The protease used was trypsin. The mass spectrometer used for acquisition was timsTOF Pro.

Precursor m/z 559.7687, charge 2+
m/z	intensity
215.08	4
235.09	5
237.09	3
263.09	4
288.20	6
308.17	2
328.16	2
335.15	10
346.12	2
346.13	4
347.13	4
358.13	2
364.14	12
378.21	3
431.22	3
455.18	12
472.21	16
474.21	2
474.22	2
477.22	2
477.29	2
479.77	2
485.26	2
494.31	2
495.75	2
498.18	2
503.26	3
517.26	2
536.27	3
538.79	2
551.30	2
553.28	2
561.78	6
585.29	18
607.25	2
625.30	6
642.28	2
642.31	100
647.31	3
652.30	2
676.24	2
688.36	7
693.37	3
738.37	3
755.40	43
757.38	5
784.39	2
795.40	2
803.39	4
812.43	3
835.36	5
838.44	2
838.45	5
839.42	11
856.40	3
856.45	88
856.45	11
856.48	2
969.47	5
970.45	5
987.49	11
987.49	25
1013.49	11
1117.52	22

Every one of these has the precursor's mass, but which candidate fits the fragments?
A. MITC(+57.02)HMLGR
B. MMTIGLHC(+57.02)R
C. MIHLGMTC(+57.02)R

The answer is B, MMTIGLHC(+57.02)R. Series b and y, matched ions: 1 for A, 12 for B and 3 for C.

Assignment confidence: 0.99
Annotation:
* 335.15 = y2 +C(+57.02)R
* 472.21 = y3 +H
* 585.29 = y4 +L
* 642.31 = y5 +G
* 755.40 = y6 +I
* 378.21 = y6^2
* 856.45 = y7 +T
* 987.49 = y8 +M
* 263.09 = b2 +MM
* 364.14 = b3 +T
* 477.22 = b4 +I
* 784.39 = b7 +GLH
* 455.18 = y3-NH3
* 625.30 = y5-NH3
* 738.37 = y6-NH3
* 838.44 = y7-H2O
* 839.42 = y7-NH3
* 969.47 = y8-H2O
* 970.45 = y8-NH3
* 346.13 = b3-H2O
* 235.09 = a2
* 308.17 = int(GLH)